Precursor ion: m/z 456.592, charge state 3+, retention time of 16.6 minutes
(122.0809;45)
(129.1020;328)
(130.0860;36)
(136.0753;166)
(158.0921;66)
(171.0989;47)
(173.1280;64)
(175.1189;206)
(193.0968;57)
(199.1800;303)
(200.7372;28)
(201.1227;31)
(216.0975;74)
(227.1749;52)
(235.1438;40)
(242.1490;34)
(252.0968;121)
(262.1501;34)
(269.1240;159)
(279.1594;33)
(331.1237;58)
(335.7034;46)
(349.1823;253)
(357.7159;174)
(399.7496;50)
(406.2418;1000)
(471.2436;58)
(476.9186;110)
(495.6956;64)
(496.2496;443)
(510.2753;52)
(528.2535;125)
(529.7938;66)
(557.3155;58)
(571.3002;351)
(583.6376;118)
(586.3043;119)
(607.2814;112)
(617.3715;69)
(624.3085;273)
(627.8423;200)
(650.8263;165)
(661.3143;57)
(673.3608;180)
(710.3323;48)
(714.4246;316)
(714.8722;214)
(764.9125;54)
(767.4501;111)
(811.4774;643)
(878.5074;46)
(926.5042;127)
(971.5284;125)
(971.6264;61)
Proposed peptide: LLSQDPPKSVQR - very strong, 99%
Modified residues: none
Elemental formula: C59H102N18O19
From protein: Uncharacterized protein (SS50377_12684, V6LSH3)
Residues whose order the peaks leave open: S3-Q4, K8-Q11
Explained peaks:
* 158.0921 = y1-NH3
* 173.1280 = internal-LS-CO
* 175.1189 = y1
* 199.1800 = a2
* 201.1227 = internal-LS
* 216.0975 = internal-SQ
* 227.1749 = b2
* 331.1237 = internal-SQD
* 357.7159 = y6^2+
* 406.2418 = y7^2+
* 571.3002 = y10^2+
* 617.3715 = y5
* 627.8423 = y11^2+
* 714.4246 = y6
* 811.4774 = y7
* 926.5042 = y8

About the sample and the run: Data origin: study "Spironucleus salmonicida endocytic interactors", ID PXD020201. organism=Spironucleus salmonicida. Enzyme used for proteolysis: trypsin. These spectra were measured on Orbitrap Fusion Lumos.